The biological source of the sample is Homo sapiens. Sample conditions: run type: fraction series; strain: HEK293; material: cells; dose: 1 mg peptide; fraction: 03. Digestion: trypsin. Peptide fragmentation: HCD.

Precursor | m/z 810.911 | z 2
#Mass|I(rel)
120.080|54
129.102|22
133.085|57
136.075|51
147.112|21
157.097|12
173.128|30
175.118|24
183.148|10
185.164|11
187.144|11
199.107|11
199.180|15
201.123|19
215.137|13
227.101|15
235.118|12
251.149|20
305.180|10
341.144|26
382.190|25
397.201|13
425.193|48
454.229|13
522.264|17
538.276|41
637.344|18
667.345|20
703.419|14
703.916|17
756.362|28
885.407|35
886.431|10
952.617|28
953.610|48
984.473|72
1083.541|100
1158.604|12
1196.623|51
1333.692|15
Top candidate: [Carbamyl]-LMHLVVESFPSYR
Posterior probability: 99%
Alternative assignments: n/a
Modified residues: carbamylation on the N-terminus
Protein match: Queuosine 5'-phosphate N-glycosylase/hydrolase (QNG1, Q5T6V5)
Location: 181-193
Neutral mass: 1619.807 Da
Identified fragments: 175.12 is y1, 522.26 is y4, 756.36 is y6, 885.41 is y7, 984.47 is y8, 1083.54 is y9, 1333.69 is y11, 667.35 is y11^2, 157.10 is b1, 425.19 is b3, 538.28 is b4, 637.34 is b5, 129.10 is a1, 397.20 is a3, 251.15 is internal HL, 382.19 is internal MHL, 120.08 is immonium F, 136.08 is immonium Y